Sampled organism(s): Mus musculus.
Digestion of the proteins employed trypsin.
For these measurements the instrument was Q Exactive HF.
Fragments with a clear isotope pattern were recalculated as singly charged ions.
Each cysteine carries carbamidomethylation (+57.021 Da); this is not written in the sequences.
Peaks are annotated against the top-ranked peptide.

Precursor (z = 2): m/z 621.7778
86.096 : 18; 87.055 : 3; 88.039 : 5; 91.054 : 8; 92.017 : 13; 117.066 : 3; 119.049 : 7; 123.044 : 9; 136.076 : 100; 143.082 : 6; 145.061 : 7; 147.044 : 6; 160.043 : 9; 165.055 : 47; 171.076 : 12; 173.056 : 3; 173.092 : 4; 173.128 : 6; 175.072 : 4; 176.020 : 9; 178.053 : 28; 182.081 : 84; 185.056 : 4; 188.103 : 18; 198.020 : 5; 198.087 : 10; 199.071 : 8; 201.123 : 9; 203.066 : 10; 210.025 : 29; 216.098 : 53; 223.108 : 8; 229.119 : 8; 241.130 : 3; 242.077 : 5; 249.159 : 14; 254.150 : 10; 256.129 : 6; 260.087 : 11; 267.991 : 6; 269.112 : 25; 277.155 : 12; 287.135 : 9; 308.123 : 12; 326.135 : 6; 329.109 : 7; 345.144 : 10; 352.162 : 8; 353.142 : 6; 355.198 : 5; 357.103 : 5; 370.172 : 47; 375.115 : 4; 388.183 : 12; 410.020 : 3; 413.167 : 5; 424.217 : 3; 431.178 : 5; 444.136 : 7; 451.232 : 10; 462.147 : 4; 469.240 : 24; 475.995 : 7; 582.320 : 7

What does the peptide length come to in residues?
12 residues.

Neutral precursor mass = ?
Using (m/z − 1.00728) × 2, the mass is 1241.541 Da.

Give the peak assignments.
y1 (182.08); y2 (269.11); y3 (326.14); b2 (216.10); b3 (287.14); b4 (388.18); y3-H2O (308.12); b2-H2O (198.09); b2-NH3 (199.07); b4-H2O (370.17); b5-H2O (469.24); b6-H2O (582.32); a1 (87.06); a2 (188.10); GS-CO internal (117.07); GS internal (145.06); DG internal (173.06); TA internal (173.09); TV-CO internal (173.13); DS-CO internal (175.07); DS-H2O internal (185.06); TV internal (201.12); DS internal (203.07); LD internal (229.12); SDG-H2O internal (242.08); SDG internal (260.09); DSDG internal (375.12); LDSD internal (431.18); imm(L/I) (86.10); imm(D) (88.04); imm(Y) (136.08)

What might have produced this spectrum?
NTATVLDSDGSY
Est. probability: 0.99

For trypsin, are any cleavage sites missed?
The peptide contains none.

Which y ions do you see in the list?
y1, y2 and y3.

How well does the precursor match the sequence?
The error is -0.1 ppm, given a calculated m/z of 621.7779.